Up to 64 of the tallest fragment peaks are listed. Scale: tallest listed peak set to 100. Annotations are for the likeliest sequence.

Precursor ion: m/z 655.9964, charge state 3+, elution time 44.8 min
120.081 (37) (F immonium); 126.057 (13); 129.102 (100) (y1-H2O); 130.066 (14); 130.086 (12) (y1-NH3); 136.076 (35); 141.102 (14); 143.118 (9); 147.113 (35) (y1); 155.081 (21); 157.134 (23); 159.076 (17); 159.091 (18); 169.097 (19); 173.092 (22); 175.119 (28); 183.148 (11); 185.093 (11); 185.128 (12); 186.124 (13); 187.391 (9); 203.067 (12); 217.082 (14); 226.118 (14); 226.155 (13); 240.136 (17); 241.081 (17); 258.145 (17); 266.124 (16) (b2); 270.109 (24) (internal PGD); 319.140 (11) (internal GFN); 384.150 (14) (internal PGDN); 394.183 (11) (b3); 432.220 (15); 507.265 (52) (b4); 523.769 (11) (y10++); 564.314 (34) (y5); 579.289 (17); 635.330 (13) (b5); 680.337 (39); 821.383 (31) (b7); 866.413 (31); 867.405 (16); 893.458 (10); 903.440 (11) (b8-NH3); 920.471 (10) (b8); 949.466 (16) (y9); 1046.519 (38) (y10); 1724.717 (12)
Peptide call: HQQLQEGVPGDNVGFNVK, probability 0.99
Mods: none
Calculated monoisotopic mass: 1964.9704 Da
Mass error: -1.6 ppm
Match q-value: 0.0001
Order taken from the database: H1-Q2, E6-G7, G10-V13, G14-V17

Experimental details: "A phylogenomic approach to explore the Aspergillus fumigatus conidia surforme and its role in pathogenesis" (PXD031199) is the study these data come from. Sample details: material: conidial surface peptides (trypsin shaving); medium: potato dextrose agar. Peptides were generated by digestion with trypsin. Instrument of acquisition: Q Exactive HF.